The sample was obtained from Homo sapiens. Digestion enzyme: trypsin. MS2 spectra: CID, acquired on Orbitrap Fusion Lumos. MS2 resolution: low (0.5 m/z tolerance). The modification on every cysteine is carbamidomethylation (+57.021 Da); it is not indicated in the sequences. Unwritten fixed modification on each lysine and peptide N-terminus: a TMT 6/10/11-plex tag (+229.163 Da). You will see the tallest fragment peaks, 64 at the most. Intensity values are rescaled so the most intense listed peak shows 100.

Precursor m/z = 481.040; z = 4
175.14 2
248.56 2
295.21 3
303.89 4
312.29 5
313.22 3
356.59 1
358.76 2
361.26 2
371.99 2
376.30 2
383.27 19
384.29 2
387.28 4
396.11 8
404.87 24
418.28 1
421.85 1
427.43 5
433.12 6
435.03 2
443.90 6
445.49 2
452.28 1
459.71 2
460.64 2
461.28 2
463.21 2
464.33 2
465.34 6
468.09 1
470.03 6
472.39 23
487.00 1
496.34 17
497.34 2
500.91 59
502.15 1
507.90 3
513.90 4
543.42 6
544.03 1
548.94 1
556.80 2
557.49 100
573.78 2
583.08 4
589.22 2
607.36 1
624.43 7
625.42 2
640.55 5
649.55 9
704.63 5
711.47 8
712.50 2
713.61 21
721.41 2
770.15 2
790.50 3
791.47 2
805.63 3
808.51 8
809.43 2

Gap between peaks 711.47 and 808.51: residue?
Gap: 97.04 | Match: proline (P) | Residue mass: 97.05

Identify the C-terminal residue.
R, arginine.

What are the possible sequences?
  KEGLNLPSQLAHR (prob. 0.99)

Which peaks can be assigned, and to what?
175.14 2 n/a
248.56 2 n/a
295.21 3 y2-17
303.89 4 n/a
312.29 5 y2
313.22 3 n/a
356.59 1 n/a
358.76 2 n/a
361.26 2 n/a
371.99 2 n/a
376.30 2 n/a
383.27 19 y3
384.29 2 y3 isotope
387.28 4 b3^2+
396.11 8 y7-18^2+ or y7-17^2+
404.87 24 y7^2+
418.28 1 n/a
421.85 1 n/a
427.43 5 n/a
433.12 6 n/a
435.03 2 n/a
443.90 6 b4^2+
445.49 2 n/a
452.28 1 n/a
459.71 2 n/a
460.64 2 n/a
461.28 2 n/a
463.21 2 n/a
464.33 2 n/a
465.34 6 n/a
468.09 1 n/a
470.03 6 n/a
472.39 23 n/a
487.00 1 n/a
496.34 17 y4
497.34 2 y4 isotope
500.91 59 b5^2+
502.15 1 n/a
507.90 3 n/a
513.90 4 n/a
543.42 6 n/a
544.03 1 n/a
548.94 1 n/a
556.80 2 n/a
557.49 100 b6^2+
573.78 2 n/a
583.08 4 n/a
589.22 2 n/a
607.36 1 n/a
624.43 7 y5
625.42 2 y5 isotope
640.55 5 n/a
649.55 9 b8^2+
704.63 5 n/a
711.47 8 y6
712.50 2 y6 isotope
713.61 21 b9^2+
721.41 2 n/a
770.15 2 n/a
790.50 3 y7-18
791.47 2 y7-18 isotope
805.63 3 b11^2+
808.51 8 y7
809.43 2 y7 isotope

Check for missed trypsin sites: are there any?
Cleavage was missed after K1, for a total of 1.

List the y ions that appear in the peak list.
y2, y3, y4, y5, y6 and y7.

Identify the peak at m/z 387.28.
m/z 387.28 corresponds to b3^2+, i.e. the first 3 residues (KEG), charge 2+.